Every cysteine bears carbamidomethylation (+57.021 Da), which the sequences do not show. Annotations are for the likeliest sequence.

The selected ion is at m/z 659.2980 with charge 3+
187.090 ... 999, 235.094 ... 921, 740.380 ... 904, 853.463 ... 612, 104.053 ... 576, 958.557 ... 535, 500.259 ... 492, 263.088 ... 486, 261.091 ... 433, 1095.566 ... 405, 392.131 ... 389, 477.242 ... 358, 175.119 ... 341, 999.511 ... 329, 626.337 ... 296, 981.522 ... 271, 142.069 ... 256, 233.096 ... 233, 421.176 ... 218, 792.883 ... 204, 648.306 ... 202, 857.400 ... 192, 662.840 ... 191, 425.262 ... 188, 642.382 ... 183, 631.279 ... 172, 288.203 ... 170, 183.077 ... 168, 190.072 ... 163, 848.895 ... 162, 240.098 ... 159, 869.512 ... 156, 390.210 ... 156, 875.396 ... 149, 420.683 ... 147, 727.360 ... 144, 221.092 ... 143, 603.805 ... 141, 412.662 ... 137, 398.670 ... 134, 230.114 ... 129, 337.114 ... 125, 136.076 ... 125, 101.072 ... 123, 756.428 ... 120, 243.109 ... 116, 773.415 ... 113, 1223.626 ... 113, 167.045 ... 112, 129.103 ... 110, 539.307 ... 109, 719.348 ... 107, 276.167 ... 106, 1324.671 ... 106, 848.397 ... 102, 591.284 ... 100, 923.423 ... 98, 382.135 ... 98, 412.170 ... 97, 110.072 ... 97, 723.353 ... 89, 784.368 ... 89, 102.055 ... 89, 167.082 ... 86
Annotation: 175.119 y1, 288.203 y2, 425.262 y3, 539.307 y4, 626.337 y5, 740.380 y6, 853.463 y7, 981.522 y8, 1095.566 y9, 1223.626 y10, 1324.671 y11, 662.840 y11++, 727.360 y12++, 792.883 y13++, 857.400 y14++, 263.088 b2, 392.131 b3, 723.353 y6-NH3, 603.805 y10-NH3++, 784.368 y13-NH3++, 848.397 y14-H2O++, 848.895 y14-NH3++, 235.094 a2, 230.114 int TQ, 233.096 int ME-CO, 243.109 int QN, 261.091 int ME, 101.072 imm Q, 102.055 imm E, 104.053 imm M, 110.072 imm H
Proposed peptide: MMEMETQNQINSNHLR
Conf.: near certain
Not ruled out: none
Molecular formula: C78H130N26O28S3 | Calculated monoisotopic mass: 1974.8710 Da | Mass error: +0.6 ppm | Bonds covered: 14 of 15 | Species: Homo sapiens | Measured neutral mass: 1974.872 Da

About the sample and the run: The specimen is from Homo sapiens. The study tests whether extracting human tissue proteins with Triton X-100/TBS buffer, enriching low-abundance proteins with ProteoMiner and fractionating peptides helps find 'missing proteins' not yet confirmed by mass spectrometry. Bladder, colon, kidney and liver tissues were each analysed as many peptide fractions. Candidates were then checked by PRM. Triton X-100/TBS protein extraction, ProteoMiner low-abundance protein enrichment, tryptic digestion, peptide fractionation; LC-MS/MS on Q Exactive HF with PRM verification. Proteolytic enzyme: trypsin. Method used for fragmentation: HCD.